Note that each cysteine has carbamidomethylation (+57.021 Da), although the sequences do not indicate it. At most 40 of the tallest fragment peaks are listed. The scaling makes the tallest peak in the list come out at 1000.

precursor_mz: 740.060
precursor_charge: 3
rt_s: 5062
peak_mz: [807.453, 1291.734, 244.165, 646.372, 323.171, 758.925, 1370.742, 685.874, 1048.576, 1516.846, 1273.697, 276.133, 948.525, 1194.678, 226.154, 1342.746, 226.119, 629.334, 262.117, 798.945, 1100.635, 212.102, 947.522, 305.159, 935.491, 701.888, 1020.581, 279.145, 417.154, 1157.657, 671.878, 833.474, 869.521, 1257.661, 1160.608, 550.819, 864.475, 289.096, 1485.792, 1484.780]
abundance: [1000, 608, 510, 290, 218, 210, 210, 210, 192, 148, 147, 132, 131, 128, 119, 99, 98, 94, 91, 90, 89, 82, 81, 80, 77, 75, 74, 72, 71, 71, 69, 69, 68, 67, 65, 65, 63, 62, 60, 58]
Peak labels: internal NP at 212.10, internal PQ at 226.12, y(2)-H2O at 226.15, y(2) at 244.17, b(3) at 262.12, internal FQ at 276.13, internal PPQ at 323.17, y(11)^2 at 646.37, y(12)-NH3^2 at 701.89, y(13)^2 at 758.93, y(14)-NH3^2 at 798.95, y(14)^2 at 807.45, y(15)^2 at 864.48, y(7) at 869.52, y(10) at 1194.68, y(11) at 1291.73, y(13) at 1516.85
Plausible peptides:
#1 GGFQTNPPQPPLDRDQLLPK - 90%
Modifications: none; Chemical formula: C99H156N28O30; Calculated monoisotopic mass: 2217.1542 Da; Species: Mytilus edulis; Precursor neutral mass: 2217.158 Da

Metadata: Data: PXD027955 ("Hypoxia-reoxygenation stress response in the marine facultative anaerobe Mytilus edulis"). Derived from Mytilus edulis. The sample: material: digestive gland mitochondria; extract: phosphoprotein enrichment; treatment: hypoxia-reoxygenation (10 min anoxia, 15 min reoxygenation). The sample was digested using trypsin. Measured on Q Exactive.